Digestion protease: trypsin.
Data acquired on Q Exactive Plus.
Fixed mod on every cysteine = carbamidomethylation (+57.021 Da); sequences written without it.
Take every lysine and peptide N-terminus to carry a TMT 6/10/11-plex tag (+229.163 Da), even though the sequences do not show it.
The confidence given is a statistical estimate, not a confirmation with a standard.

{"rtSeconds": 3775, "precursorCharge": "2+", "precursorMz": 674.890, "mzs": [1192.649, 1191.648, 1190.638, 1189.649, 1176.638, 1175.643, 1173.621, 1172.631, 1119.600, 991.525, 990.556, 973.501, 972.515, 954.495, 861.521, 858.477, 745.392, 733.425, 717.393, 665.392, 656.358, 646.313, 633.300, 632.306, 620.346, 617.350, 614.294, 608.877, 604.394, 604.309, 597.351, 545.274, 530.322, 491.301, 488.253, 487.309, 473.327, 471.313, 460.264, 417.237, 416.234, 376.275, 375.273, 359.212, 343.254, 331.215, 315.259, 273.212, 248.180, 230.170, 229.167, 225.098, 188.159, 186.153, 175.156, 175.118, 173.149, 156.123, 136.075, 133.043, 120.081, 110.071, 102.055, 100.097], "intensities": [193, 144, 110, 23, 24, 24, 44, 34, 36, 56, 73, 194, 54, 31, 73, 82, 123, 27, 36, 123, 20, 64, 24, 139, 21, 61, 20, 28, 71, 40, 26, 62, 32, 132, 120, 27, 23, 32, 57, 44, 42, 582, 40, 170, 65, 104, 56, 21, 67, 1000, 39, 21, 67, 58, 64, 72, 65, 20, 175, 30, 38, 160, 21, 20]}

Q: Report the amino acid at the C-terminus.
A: It is lysine (K).

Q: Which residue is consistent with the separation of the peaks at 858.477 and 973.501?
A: A residue mass of 115.027, that of aspartate (D), matches the observed gap of 115.024.

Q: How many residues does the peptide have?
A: The peptide is 8 residues long.

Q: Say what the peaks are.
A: 376.275 is y1 | 491.301 is y2 | 861.521 is y6 | 990.556 is y7 | 359.212 is b1 | 488.253 is b2 | 545.274 is b3 | 632.306 is b4 | 745.392 is b5 | 858.477 is b6 | 973.501 is b7 | 614.294 is b4-H2O | 331.215 is a1 | 460.264 is a2 | 604.309 is a4 | 717.393 is a5 | 102.055 is immonium E | 230.170 is whole tag

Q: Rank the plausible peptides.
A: EEGSLLDK
Conf.: 99%

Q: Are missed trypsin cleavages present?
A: No.

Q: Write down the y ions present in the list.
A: y1, y2, y6 and y7.